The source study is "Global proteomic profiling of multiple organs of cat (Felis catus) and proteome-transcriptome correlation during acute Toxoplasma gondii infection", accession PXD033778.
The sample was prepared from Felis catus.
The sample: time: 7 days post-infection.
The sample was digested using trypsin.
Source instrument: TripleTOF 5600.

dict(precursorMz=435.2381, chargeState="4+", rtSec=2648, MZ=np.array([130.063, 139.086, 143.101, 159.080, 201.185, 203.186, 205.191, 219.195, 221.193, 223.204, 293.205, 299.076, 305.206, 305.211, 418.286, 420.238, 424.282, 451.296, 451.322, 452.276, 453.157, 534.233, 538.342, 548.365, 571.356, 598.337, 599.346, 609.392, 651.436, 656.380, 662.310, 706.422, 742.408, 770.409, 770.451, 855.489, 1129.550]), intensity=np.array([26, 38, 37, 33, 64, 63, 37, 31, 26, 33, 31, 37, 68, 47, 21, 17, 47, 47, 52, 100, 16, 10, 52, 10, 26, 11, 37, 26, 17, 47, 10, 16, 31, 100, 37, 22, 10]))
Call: [iTRAQ8plex]-FFGNLMDASK[iTRAQ8plex]
Chance of being right: 99%
Modified residues: an iTRAQ 8-plex tag on the N-terminus and an iTRAQ 8-plex tag on K10
Chemical formula: C65[13C]14H124N18[15N]2O21S
Calculated mass: 1736.9381 Da
Precursor mass error: -8.5 ppm
Bond coverage: 7 of 9
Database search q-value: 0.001
Protein: Phosphoglucomutase 1 (PGM1, A0ABI7YEA0)
Residues the ladder does not order: L5-D7
Fragment annotation:
b1	452.276
b4	770.409
y1	451.322
y2	538.342
b3	656.380
cleaved tag	305.211
a1	424.282
b2	599.346
a2	571.356
y3	609.392
b7	1129.550